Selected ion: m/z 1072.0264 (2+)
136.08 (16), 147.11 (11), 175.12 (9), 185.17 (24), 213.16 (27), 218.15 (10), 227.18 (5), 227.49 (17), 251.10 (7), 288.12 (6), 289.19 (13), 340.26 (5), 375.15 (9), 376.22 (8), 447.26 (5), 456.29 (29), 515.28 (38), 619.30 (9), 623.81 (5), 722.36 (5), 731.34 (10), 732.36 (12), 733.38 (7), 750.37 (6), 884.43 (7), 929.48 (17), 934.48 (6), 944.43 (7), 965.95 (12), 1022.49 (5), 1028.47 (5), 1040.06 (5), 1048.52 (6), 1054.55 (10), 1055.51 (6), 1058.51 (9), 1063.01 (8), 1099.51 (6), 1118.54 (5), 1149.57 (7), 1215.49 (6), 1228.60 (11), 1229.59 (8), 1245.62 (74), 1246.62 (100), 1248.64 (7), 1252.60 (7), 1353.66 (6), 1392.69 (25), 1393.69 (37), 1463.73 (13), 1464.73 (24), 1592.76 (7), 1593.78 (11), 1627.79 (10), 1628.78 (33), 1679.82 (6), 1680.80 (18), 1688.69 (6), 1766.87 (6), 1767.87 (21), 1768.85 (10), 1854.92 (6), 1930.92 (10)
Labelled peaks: none made
Best candidate: unidentified
Measured neutral mass: 2142.038 Da

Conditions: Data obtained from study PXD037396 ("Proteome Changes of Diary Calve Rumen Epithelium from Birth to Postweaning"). Material from Bos taurus was analysed. enzyme=trypsin. Peptides were fragmented with HCD and the spectra were recorded on Q Exactive HF.